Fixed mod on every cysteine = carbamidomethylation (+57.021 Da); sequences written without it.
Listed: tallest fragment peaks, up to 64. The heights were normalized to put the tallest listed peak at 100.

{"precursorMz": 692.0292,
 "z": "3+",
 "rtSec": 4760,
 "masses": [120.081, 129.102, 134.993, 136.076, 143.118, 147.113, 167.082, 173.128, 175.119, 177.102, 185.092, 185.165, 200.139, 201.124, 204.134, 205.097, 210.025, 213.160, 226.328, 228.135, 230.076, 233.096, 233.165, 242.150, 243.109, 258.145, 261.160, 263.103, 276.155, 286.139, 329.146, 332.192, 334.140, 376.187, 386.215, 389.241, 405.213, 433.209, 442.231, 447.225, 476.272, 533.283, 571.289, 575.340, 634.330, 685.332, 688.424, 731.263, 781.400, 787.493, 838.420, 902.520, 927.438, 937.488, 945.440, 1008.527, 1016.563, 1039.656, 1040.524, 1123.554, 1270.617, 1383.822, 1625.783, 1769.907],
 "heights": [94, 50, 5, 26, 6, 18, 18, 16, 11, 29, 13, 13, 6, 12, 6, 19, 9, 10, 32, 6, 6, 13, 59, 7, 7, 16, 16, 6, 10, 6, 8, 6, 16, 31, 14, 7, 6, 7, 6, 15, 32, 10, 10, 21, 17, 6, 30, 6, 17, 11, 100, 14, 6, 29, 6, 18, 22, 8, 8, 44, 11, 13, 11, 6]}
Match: EMSKLNQNLNDVLVSLEK (0.90)
Modifications: none
Chemical formula: C88H152N24O31S
Theoretical neutral mass: 2073.0776 Da
Organism: Rattus norvegicus
Order taken from the database: E1-N8
Peak assignments:
- 129.102: y1-H2O
- 147.113: y1
- 233.096: a2
- 258.145: y2-H2O
- 276.155: y2
- 329.146: internal NDV
- 389.241: y3
- 442.231: internal LNDV
- 476.272: y4
- 571.289: b5-H2O
- 575.340: y5
- 685.332: b6-H2O
- 688.424: y6
- 787.493: y7
- 902.520: y8
- 927.438: b8-H2O
- 945.440: b8
- 1016.563: y9
- 1040.524: b9-H2O

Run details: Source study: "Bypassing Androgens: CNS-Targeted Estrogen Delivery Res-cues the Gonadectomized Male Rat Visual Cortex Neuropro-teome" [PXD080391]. The biological material was derived from Rattus norvegicus. Sample conditions: strain: Brown Norway; material: visual cortex; treatment: orchiectomy. Enzymatic digestion was performed using trypsin. The measurements were made on Orbitrap Exploris 480.